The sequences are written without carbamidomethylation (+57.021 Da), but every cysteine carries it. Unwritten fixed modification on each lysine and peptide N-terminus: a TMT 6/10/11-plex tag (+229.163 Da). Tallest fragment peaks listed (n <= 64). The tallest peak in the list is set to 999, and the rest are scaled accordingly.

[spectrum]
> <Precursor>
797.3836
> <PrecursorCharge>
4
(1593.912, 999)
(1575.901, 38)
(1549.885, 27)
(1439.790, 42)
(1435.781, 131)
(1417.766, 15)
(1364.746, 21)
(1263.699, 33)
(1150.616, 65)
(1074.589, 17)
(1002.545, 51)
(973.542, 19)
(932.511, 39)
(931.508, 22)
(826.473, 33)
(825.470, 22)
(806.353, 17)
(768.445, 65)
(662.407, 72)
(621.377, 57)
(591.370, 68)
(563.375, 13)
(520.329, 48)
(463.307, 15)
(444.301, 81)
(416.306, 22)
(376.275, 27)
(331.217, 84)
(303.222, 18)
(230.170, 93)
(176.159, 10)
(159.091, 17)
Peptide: MNESDIWFEEKLQEVECEEQR [0.60]; else QKDDEENSWDSESPCETVSQK picked at isotope +1 [0.15]; else something else [0.25]
Another sequence also explains some of the peaks.
Precursor neutral mass: 3185.505 Da
Ion assignments (first sequence): [(159.091, "imm(W)"), (230.170, "intact tag"), (806.353, "b5")]

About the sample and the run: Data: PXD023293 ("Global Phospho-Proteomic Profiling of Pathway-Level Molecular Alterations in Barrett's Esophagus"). Biological source: Homo sapiens. Experimental condition: material: esophageal biopsy; multiplexed: Barrett's esophagus, paired adjacent normal and non-Barrett's control biopsies. The peptides come from proteins digested with trypsin. Which instrument? Q Exactive HF-X. Fragments with a clear isotope pattern were recalculated as singly charged ions.